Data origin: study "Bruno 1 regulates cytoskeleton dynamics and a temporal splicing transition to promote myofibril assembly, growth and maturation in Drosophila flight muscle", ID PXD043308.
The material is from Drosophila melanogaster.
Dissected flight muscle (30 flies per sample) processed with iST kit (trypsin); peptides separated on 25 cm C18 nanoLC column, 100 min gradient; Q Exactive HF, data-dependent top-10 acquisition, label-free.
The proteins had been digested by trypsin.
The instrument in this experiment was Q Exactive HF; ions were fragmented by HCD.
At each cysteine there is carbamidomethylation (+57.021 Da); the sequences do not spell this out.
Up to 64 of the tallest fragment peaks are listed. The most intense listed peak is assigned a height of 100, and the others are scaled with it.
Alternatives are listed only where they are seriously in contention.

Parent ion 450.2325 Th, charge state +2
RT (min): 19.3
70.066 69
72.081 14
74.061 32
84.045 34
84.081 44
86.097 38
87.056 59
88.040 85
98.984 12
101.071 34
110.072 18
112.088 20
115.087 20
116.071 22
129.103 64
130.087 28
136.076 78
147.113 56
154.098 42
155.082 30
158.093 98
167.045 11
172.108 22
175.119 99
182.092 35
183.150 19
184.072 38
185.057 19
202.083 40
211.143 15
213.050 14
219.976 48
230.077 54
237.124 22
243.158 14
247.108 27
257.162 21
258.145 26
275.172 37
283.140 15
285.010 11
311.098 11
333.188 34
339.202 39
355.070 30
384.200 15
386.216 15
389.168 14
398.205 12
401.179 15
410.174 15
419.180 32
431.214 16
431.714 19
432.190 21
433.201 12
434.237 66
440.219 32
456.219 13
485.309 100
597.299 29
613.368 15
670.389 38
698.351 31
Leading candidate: NDGGAPIQK (very high)
Molecular formula: C37H62N12O14
Mass error: -0.4 ppm
Bond coverage: 5 of 8
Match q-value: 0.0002
Observed mass: 898.450 Da
Assigned peaks: 70.066 -> imm P | 84.045 -> imm Q-NH3 | 84.081 -> imm K-NH3 | 86.097 -> imm L/I | 87.056 -> a1 | 88.040 -> imm D | 101.071 -> imm Q | 129.103 -> y1-H2O | 130.087 -> y1-NH3 | 147.113 -> y1 | 202.083 -> a2 | 213.050 -> b2-NH3 | 230.077 -> b2 | 243.158 -> y4 2+ | 257.162 -> y2-H2O | 258.145 -> y2-NH3 | 275.172 -> y2 | 283.140 -> GGAP internal | 339.202 -> PIQ internal | 485.309 -> y4 | 613.368 -> y6 | 670.389 -> y7